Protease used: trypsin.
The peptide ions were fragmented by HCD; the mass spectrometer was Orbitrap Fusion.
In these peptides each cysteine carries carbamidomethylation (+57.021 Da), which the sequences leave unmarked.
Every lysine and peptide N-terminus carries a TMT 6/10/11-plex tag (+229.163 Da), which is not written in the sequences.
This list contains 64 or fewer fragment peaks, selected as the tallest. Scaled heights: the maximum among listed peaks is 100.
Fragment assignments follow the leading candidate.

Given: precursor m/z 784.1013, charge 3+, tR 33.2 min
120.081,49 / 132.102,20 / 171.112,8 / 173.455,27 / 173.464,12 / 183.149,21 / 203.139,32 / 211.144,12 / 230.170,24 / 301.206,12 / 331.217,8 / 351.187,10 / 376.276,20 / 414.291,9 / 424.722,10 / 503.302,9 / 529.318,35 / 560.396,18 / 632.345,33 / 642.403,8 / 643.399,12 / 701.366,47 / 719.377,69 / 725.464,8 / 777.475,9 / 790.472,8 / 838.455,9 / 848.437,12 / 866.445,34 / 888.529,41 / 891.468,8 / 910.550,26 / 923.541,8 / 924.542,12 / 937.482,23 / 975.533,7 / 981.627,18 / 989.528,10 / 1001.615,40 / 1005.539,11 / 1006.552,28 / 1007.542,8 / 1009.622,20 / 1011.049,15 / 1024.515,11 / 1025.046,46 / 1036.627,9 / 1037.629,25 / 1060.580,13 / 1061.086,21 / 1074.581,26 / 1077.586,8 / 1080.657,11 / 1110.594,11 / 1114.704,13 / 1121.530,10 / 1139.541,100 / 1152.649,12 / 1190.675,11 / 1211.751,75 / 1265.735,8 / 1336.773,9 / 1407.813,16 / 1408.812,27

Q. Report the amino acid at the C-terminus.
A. L/I = leucine or isoleucine.

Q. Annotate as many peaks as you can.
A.
y1 +L: 132.10
y2 +A: 203.14
y7: 725.46
y8 +Y: 888.53
y9 +L: 1001.62
y10 +I: 1114.70
y11 +P: 1211.75
b1 +T: 331.22
b3 +AT: 503.30
b4 +E: 632.35
b5 +S: 719.38
b6 +F: 866.45
b7 +A: 937.48
b8 +S: 1024.52
b9 +D: 1139.54
b14 2+: 891.47
b16 2+ +PV: 989.53
b17 2+ +A: 1025.05
b18 2+ +V: 1074.58
b5-H2O: 701.37
b6-H2O: 848.44
b9-H2O: 1121.53
a6: 838.46
internal VA: 171.11
internal PI-CO: 183.15
internal PI: 211.14
Imm-F: 120.08
whole tag: 230.17

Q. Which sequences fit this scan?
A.
1. TATESFASDPILYRPVAVAL [0.99]

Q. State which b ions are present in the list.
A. b1, b3, b4, b5, b6, b7, b8, b9, b14, b16, b17 and b18.

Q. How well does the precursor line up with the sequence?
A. The computed m/z is 784.1000; the error is therefore +1.6 ppm.

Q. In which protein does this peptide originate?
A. Pyruvate kinase PKM (PKM, P14618), residues 93 to 112.

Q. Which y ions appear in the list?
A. y1, y2, y7, y8, y9, y10 and y11.